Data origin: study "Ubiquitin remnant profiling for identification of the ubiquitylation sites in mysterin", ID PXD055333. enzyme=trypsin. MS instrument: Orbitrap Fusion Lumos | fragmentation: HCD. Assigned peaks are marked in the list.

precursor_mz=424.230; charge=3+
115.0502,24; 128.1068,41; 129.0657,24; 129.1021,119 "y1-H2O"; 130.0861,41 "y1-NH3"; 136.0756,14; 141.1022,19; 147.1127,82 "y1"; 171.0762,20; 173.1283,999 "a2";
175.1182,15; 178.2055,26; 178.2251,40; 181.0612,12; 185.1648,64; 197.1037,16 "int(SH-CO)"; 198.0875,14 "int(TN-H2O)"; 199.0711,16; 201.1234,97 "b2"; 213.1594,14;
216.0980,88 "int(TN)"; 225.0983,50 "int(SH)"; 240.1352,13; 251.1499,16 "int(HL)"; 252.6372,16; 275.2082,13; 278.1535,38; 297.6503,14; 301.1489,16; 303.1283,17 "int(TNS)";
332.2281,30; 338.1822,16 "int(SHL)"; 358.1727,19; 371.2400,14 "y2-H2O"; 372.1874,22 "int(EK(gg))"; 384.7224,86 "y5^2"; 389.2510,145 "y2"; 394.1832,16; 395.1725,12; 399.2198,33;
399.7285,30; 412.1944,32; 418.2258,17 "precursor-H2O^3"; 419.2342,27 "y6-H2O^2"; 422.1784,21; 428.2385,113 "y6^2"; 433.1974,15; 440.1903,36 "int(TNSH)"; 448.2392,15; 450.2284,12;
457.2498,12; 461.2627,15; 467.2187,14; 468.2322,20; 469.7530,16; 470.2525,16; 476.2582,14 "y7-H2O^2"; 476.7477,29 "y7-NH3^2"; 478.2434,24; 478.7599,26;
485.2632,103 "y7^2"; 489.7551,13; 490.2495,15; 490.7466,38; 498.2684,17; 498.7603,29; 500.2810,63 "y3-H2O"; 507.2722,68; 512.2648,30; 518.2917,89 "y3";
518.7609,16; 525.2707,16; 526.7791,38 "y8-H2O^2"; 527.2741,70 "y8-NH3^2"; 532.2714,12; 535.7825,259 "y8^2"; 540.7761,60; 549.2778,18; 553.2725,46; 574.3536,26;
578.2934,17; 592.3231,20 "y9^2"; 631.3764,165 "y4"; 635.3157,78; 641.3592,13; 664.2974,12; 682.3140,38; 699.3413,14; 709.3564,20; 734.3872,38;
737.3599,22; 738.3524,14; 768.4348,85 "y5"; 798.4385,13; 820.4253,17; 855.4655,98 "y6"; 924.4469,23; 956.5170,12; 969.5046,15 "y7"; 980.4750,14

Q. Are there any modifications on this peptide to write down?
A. The answer is yes: a diglycine remnant of ubiquitin on K9.

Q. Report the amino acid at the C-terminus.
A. K = lysine.

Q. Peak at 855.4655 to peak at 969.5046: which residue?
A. The residue mass of asparagine (N) is 114.0429, which matches the gap of 114.0391.

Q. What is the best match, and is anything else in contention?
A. SLTNSHLEK(gg)K (confidence 0.99)